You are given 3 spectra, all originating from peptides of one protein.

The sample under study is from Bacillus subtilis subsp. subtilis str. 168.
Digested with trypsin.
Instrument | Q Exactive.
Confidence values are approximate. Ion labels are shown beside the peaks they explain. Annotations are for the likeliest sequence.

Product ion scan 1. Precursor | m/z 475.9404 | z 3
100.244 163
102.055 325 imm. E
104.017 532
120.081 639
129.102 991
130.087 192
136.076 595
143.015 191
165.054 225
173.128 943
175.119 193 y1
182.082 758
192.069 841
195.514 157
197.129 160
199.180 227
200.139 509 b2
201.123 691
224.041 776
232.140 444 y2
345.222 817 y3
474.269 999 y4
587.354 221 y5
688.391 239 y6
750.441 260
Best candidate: AKNPVIDTLELGR
Confidence: 99%

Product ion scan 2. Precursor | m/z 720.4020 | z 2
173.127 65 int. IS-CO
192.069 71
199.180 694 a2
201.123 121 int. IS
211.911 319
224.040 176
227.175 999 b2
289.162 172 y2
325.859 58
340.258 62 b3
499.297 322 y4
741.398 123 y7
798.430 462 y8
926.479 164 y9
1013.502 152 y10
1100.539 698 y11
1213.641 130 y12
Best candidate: ILISSQGGANPLNR
Confidence: 99%

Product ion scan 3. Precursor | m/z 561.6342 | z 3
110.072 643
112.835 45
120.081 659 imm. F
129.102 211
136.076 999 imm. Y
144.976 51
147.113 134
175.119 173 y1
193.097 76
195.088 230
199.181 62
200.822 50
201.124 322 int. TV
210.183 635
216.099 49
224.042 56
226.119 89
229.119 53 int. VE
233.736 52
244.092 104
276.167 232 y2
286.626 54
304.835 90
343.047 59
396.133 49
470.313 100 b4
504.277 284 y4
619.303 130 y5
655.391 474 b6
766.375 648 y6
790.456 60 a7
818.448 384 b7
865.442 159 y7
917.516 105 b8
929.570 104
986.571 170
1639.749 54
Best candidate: RITVQGYVFDVETR
Confidence: 99%

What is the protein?
DNA polymerase III PolC-type (polC, P13267).

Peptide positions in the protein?
RITVQGYVFDVETR (237-250), AKNPVIDTLELGR (527-539), ILISSQGGANPLNR (750-763).

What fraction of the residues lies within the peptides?
41/1437 residues (3%).